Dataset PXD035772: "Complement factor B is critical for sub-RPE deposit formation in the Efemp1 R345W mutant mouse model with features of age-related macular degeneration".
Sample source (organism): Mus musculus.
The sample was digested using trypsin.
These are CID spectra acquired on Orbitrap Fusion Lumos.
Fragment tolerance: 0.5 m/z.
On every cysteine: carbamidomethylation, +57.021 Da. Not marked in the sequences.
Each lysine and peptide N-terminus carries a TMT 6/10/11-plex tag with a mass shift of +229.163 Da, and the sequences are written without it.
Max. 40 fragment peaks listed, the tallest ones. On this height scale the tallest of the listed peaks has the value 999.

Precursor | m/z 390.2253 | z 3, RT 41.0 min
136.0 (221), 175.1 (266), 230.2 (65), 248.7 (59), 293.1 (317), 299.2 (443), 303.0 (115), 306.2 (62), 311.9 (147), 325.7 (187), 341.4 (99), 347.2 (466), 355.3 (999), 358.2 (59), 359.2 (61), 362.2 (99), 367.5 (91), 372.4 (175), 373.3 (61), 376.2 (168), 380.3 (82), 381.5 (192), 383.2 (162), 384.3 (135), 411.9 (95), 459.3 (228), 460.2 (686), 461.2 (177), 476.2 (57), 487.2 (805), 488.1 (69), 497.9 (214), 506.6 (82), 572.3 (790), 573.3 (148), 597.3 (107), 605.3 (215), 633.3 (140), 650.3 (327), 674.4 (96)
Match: TGAIHIGDR (0.95)
Molecular formula: C47[13C]4H86N15[15N]O15; Error: -1.9 ppm; Intensity explained: 52%; Bonds covered: 5 of 8; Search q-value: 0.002; Protein's organism: Mus musculus; Neutral mass: 1167.654 Da; Order not fixed by the main ion series: T1-A3, G7-D8
Matched peaks: y1 (175.1); b3^2 (230.2); y5^2 (299.2); y3 (347.2); b5^2 (355.3); b6^2 (411.9); b3 (459.3); y4 (460.2); y4+i (461.2); b8^2 (497.9); b4 (572.3); b4+i (573.3); y5 (597.3)